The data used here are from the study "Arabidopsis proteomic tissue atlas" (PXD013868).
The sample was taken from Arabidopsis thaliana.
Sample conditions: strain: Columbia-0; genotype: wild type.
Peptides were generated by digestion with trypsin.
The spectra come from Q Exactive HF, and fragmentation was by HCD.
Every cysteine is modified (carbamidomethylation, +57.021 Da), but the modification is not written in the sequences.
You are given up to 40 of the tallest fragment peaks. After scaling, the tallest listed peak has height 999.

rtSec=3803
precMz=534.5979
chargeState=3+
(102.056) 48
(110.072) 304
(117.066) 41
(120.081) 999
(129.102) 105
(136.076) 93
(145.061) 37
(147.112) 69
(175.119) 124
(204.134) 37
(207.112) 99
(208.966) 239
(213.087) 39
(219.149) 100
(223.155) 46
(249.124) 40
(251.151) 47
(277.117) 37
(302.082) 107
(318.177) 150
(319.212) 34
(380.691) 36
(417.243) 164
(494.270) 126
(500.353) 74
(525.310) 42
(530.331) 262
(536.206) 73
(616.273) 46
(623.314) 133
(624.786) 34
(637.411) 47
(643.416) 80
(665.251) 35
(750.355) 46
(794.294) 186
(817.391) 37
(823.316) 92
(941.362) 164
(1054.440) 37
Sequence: EESAHEEFLLVNGK (strong, 90%)
Precursor error: -0.9 ppm | Share of listed intensity explained: 62% | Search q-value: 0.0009 | Precursor neutral mass: 1600.772 Da | Order not fixed by the main ion series: E1-F8
Marked peaks:
102.056 → a(1)
110.072 → immonium H
120.081 → immonium F
129.102 → y(1)-H2O
147.112 → y(1)
204.134 → y(2)
249.124 → EF-CO internal
277.117 → EF internal
318.177 → y(3)
417.243 → y(4)
530.331 → y(5)
536.206 → b(5)-H2O
643.416 → y(6)
665.251 → b(6)-H2O
794.294 → b(7)-H2O
941.362 → b(8)-H2O
1054.440 → b(9)-H2O